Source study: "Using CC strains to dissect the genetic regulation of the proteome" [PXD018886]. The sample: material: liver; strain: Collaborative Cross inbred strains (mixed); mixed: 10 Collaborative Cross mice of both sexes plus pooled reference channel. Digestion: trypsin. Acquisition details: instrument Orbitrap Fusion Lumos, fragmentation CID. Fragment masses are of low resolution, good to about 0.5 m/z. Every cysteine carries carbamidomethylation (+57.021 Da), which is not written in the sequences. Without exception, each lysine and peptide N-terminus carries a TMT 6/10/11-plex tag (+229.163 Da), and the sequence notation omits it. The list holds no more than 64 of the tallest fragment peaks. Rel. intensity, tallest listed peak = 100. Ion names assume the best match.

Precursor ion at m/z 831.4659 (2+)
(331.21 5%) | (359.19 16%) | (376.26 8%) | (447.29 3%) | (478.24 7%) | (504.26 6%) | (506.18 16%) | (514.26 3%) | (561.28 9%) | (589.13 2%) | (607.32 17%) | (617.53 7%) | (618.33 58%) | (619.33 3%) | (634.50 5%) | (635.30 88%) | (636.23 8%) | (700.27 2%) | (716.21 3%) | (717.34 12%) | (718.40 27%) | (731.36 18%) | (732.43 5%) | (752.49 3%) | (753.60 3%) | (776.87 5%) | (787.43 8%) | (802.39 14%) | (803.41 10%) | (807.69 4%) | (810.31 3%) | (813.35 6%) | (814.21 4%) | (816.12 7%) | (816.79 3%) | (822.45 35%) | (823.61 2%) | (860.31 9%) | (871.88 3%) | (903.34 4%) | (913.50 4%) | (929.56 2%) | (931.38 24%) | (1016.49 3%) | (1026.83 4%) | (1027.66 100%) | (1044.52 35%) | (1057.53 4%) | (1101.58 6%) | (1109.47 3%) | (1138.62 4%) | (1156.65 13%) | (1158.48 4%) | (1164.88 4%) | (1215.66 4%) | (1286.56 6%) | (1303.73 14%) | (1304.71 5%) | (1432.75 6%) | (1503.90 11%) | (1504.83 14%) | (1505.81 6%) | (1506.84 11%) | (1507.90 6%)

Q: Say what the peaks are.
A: 331.21 is a1; 359.19 is b1; 376.26 is y1; 447.29 is y2; 478.24 is a2; 504.26 is y3; 506.18 is b2; 514.26 is y9++; 561.28 is y4; 607.32 is a3; 618.33 is y5; 619.33 is y5 iso1; 635.30 is b3; 636.23 is b3 iso1; 731.36 is y6; 802.39 is y7; 803.41 is y7 iso1; 822.45 is precursor-H2O++; 860.31 is b5; 931.38 is b6; 1016.49 is a7; 1027.66 is y9; 1044.52 is b7; 1101.58 is b8; 1138.62 is y10-H2O; 1156.65 is y10; 1158.48 is b9; 1215.66 is b10; 1303.73 is y11; 1304.71 is y11 iso1

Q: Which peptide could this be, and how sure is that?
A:
1) EFEPQAIGGGAK, probability 99%

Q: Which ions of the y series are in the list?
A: y1, y2, y3, y4, y5, y6, y7, y9, y10 and y11.